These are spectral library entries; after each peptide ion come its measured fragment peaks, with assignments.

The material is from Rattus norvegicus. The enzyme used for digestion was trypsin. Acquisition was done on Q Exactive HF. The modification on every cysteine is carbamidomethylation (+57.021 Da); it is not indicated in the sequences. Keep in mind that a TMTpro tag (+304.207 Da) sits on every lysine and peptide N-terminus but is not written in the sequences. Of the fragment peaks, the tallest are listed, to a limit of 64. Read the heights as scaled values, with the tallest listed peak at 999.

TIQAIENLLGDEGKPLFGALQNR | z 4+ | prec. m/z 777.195
	110.071 | 213
	120.081 | 690 immonium F
	136.076 | 280
	159.092 | 258
	169.134 | 89
	175.119 | 181 y(1)
	183.149 | 101
	186.087 | 89
	199.108 | 113
	201.123 | 105
	226.119 | 79
	230.170 | 176
	233.181 | 105
	244.093 | 95
	305.215 | 253 tag ion
	323.225 | 215
	342.130 | 142
	348.257 | 569
	388.290 | 270
	406.262 | 152 b(1)
	412.133 | 136
	416.266 | 123
	418.299 | 321
	451.320 | 999
	519.346 | 191 b(2)
	552.368 | 240
	564.404 | 108
	644.394 | 194
	647.406 | 393 b(3)
	658.363 | 83 y(6)
	695.447 | 92
	718.443 | 889 b(4)
	759.456 | 101
	791.420 | 141
	805.430 | 169 y(7)
	831.526 | 240 b(5)
	861.476 | 81
	902.944 | 91
	936.476 | 81
	984.481 | 89
	990.544 | 136
	1015.569 | 366 y(9)
	1074.618 | 294 b(7)
	1155.646 | 159
	1165.713 | 96
	1187.696 | 242 b(8)
	1193.667 | 157
	1212.690 | 142
	1254.714 | 117
	1395.748 | 152
	1405.821 | 167
	1491.802 | 182
	1504.892 | 192 y(11)
	1543.783 | 186
	1579.887 | 88
	1632.929 | 146
	1657.828 | 338
	1748.965 | 101 y(13)
	1805.993 | 673 y(14)
	1919.069 | 793 y(15)
	1923.952 | 79
	2031.142 | 153
	2640.269 | 103
	3669.098 | 177
How sure: 99%